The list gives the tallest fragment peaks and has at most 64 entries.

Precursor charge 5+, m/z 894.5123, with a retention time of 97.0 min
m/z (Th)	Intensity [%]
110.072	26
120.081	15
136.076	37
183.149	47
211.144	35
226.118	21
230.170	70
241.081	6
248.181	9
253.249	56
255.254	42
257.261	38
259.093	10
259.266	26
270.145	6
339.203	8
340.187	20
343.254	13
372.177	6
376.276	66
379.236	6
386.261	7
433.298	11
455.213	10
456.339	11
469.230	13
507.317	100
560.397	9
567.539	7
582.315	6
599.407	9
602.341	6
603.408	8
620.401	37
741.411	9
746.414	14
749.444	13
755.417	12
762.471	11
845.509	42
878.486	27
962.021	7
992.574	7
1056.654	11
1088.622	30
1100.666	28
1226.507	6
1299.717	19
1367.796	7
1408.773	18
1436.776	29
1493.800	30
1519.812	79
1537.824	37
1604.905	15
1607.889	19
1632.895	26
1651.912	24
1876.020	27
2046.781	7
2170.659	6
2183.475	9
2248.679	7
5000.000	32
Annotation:
y1 376.276
y2 507.317
y3 620.401
y4 749.444
y5 878.486
y7 1088.622
b1 343.254
b2 456.339
b3 603.408
b6 845.509
b10 1299.717
b11 1436.776
b12 1537.824
b15 1876.020
b12-18 1519.812
b13-18 1632.895
a11 1408.773
int. PL-28 183.149
int. PL 211.144
int. QP 226.118
int. EE-18 241.081
int. EE 259.093
int. PTA 270.145
int. QPL 339.203
int. PLE 340.187
int. LEE 372.177
int. PLED 455.213
int. PLEE 469.230
int. PLEEI 582.315
int. GAIK(+229.16) 599.407
imm. H 110.072
imm. F 120.081
imm. Y 136.076
tag ion 230.170
Possible identities:
* (+229.16)-LLFGGQPLEDHTIPQIYGAIK(+229.16)PTAVYVPLEEIMK(+229.16) [strong]
Precursor error: +3.4 ppm | Bond coverage: 14 of 33 | Protein: Aldehyde dehydrogenase domain-containing protein (KIW84_041706, A0A9D5ASE6) | Observed mass: 4467.525 Da

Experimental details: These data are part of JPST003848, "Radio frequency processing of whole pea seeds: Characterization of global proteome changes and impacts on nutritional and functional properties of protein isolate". Organism(s): Lathyrus oleraceus subsp. oleraceus. Sample details: material: seed protein isolate. Protease used: trypsin. The data come from Q Exactive.